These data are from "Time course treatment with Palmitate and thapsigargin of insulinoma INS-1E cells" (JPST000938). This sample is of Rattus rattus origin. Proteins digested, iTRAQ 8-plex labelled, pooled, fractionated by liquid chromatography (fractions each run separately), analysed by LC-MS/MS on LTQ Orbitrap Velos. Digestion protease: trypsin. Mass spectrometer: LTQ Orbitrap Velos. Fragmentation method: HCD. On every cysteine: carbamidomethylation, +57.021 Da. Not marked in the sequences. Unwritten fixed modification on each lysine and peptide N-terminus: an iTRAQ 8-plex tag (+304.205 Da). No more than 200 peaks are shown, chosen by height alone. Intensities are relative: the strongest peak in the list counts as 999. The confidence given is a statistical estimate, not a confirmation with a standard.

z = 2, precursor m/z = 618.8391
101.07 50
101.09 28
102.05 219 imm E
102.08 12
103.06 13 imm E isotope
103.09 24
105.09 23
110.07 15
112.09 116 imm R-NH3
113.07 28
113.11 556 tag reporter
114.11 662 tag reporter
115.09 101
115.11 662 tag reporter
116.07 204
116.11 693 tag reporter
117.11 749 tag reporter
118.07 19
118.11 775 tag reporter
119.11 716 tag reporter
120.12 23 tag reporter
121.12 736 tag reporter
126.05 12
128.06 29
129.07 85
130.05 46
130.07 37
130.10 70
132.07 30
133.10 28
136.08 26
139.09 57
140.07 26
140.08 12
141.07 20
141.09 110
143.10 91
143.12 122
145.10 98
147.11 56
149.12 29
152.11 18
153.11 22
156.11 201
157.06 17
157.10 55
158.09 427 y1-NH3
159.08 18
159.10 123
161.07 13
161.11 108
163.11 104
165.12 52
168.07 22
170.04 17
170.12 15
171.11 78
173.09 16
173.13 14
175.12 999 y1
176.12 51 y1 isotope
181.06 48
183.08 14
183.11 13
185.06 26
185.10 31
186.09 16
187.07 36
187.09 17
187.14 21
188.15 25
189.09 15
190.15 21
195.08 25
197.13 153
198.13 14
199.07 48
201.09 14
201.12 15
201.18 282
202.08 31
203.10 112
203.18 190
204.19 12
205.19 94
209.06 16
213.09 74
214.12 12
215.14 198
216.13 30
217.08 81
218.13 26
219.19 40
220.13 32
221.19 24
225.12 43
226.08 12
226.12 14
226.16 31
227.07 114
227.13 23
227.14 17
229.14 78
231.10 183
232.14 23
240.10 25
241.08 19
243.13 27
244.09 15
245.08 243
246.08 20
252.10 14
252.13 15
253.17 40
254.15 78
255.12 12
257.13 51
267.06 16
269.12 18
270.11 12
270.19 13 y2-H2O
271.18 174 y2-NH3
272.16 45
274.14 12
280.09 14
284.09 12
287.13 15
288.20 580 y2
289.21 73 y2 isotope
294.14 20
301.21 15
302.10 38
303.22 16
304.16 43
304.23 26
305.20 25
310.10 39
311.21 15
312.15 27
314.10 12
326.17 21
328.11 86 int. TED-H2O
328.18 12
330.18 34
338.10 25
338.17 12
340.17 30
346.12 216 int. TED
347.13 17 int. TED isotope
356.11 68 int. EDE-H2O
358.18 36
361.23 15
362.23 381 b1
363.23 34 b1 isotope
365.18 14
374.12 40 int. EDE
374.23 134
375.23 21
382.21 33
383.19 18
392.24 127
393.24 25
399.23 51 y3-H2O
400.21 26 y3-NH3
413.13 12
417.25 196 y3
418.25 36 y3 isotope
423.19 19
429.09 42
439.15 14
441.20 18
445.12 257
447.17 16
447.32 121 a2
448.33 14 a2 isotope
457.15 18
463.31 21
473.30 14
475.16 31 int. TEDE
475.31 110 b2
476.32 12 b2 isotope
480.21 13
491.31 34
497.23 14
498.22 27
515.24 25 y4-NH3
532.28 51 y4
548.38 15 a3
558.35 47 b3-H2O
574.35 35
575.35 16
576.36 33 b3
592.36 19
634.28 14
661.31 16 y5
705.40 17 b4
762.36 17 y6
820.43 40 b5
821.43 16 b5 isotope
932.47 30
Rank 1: GLTEDEIR
Est. probability: 0.99
Calculated monoisotopic mass: 1235.6664 Da | Precursor mass error: -2.3 ppm | Intensity explained: 59% | Bond coverage: 7 of 7 | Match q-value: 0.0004 | From protein: Atypical kinase COQ8B, mitochondrial (Coq8b, Q6AY19) | Protein positions: 54-61 | Measured neutral mass: 1235.664 Da